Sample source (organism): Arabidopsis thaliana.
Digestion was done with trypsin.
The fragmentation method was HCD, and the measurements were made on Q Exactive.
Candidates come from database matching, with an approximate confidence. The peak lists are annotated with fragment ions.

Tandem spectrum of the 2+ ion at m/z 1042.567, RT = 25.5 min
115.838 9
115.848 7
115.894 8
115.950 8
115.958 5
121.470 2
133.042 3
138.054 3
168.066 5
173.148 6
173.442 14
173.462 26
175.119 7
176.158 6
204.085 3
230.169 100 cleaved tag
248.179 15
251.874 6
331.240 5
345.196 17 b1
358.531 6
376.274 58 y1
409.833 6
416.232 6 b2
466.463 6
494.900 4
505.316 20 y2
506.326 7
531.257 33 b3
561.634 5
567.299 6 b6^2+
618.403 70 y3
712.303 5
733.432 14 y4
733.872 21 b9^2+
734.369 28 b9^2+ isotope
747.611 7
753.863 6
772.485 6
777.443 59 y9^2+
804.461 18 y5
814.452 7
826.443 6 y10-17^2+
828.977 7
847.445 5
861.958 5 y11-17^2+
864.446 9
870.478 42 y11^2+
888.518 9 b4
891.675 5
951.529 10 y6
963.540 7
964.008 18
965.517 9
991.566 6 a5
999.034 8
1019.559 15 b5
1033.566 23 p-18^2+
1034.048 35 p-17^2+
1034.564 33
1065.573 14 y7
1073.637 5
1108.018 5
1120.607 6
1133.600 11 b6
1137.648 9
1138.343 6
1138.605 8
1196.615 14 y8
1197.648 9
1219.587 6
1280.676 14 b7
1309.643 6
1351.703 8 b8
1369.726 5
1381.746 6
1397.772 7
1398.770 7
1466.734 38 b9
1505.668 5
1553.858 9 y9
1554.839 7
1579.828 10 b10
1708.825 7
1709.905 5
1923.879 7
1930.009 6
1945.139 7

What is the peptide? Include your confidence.
#1 (+229.16)-DADK(+229.16)MNFADIEK(+229.16)	0.99